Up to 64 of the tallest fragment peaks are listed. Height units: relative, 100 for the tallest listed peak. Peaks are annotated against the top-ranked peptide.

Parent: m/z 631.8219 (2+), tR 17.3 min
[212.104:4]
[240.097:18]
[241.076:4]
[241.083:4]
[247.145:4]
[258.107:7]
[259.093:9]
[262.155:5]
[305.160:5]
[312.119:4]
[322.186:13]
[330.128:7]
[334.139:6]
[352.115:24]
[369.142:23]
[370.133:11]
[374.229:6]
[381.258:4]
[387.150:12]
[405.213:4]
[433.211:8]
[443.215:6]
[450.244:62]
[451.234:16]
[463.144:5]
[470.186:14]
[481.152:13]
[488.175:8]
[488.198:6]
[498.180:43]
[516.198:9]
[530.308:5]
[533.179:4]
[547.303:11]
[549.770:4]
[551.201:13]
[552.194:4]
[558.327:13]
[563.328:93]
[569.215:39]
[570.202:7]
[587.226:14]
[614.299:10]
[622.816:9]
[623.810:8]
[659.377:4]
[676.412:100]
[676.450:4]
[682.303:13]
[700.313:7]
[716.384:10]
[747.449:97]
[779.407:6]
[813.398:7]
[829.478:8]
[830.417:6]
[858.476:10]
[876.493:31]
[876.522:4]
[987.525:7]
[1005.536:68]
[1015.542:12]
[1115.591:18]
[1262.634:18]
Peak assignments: 240.097 b2-H2O | 241.083 b2-NH3 | 258.107 b2 | 259.093 int EE | 305.160 y2-NH3 | 312.119 int EEA-H2O | 322.186 y2 | 330.128 int EEA | 369.142 b3-H2O | 374.229 y6^2 | 387.150 b3 | 443.215 int EEAL | 450.244 y3 | 498.180 b4-H2O | 563.328 y4 | 569.215 b5-H2O | 570.202 b5-NH3 | 587.226 b5 | 622.816 prec-H2O^2 | 676.412 y5 | 682.303 b6-H2O | 700.313 b6 | 747.449 y6 | 813.398 b7 | 858.476 y7-H2O | 876.493 y7 | 987.525 y8-H2O | 1005.536 y8 | 1115.591 y9-H2O | 1262.634 prec
Likeliest peptide: EQEEALLQFR
Reliability: confident, 99%
Monoisotopic mass: 1261.6303 Da
Explained intensity: 73%
Bonds covered: 7 of 9
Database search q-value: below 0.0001
Measured neutral mass: 1261.629 Da

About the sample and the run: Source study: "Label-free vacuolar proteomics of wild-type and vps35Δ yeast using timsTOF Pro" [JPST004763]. The sample was obtained from Saccharomyces cerevisiae. Vacuoles were isolated from wild-type and vps35 deletion Saccharomyces cerevisiae grown to stationary phase and analysed by label-free proteomics. The aim was to identify retromer cargoes that accumulate in vacuoles when the retromer subunit Vps35 is missing. Protein digestion was performed with trypsin. Recorded on timsTOF Pro.